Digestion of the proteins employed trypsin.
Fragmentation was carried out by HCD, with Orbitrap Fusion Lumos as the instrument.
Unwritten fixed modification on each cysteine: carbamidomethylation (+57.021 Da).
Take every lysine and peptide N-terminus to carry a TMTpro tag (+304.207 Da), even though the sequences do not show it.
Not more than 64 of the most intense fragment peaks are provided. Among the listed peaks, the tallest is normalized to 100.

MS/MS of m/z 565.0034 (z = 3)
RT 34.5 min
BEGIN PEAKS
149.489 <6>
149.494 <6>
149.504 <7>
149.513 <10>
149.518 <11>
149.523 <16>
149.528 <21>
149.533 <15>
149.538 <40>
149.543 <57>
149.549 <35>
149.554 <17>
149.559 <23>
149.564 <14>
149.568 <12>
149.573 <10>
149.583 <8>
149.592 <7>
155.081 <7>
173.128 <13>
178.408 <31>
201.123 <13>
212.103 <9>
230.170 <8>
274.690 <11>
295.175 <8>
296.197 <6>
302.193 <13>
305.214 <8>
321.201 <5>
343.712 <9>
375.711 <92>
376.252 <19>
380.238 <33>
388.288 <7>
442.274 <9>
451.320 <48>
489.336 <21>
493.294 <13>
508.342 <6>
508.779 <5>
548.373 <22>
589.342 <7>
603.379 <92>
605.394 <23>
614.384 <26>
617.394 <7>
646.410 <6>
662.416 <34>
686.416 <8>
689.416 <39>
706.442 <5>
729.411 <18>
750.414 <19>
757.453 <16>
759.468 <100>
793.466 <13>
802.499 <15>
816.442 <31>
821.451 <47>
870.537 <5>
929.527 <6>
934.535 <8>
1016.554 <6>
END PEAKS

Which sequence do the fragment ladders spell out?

A precursor at m/z 565.0034 with charge 3+ means a neutral mass of 1691.988 Da.

y ladder from the C-terminus, baseline water + proton = 19.018:
y1 451.320: +432.302 = K(+304.21)
y2 548.373: +97.053 = P
y3 605.394: +57.021 = G
y4 662.416: +57.022 = G
y5 759.468: +97.052 = P
From the end of the y ladder to the whole peptide (MH+): 933.53 = unidentified residues

Take a proton (1.007) as the start and read the b series from the N-terminus:
b1 376.252: +375.245 = A with the terminal +304.21
b2 489.336: +113.084 = L/I
b3 603.379: +114.043 = N
b4 750.414: +147.035 = M(+15.99)
b5 821.451: +71.037 = A
b6 934.535: +113.084 = L/I

The matched peptide is ALNM(+15.99)AIPGGPK, calculated mass 1691.989 Da. Telling L from I takes more than these masses.

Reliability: secure, 99%
Labelled peaks:
ion	m/z
y1	451.320
y2	548.373
y2++	274.690
y3	605.394
y4	662.416
y5	759.468
y5++	380.238
b1	376.252
b2	489.336
b3	603.379
b4	750.414
b5	821.451
b6	934.535
b4-CH4SO	686.416
b5-CH4SO	757.453
b6-CH4SO	870.537
internal PGG	212.103
intact tag	305.214